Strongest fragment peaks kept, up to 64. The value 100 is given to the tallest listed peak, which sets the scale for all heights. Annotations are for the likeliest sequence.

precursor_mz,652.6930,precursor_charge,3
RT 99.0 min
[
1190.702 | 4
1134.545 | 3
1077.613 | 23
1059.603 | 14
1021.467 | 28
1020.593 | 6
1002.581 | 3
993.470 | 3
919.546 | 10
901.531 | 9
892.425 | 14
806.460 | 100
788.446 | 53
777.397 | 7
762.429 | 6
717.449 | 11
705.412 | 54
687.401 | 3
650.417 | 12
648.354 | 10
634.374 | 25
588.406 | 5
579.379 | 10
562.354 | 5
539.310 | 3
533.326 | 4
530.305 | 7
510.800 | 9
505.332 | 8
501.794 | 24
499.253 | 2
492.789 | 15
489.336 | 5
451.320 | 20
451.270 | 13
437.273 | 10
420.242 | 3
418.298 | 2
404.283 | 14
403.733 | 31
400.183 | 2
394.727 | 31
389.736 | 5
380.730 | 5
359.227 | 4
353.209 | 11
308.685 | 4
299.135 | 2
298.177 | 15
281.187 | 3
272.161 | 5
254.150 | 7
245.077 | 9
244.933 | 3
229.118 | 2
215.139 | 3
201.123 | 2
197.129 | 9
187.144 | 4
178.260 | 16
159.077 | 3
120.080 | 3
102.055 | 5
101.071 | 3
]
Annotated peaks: y1 +K[TMTpro] at 451.320, y2 +Q at 579.379, y3 +A at 650.417, y8²⁺ at 634.374, y2-NH3 at 562.354, b3-H2O at 299.135, b4-H2O at 400.183, b5-H2O at 499.253, immonium Q at 101.071, immonium E at 102.055, immonium F at 120.080
Proposed sequence: TSQTVATFLDELAQK[TMTpro] (0.85)
Modified residues: a TMTpro tag on K15
Calculated mass: 1955.0536 Da
Error: +1.8 ppm
Intensity explained: 12%
Taxon: Mus musculus

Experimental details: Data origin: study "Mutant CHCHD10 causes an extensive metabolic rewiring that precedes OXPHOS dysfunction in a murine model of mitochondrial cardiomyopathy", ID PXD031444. Sampled organism(s): Mus musculus. Recorded for this sample: material: heart. Enzyme used for proteolysis: trypsin. Which instrument and fragmentation? Orbitrap Fusion Lumos and HCD.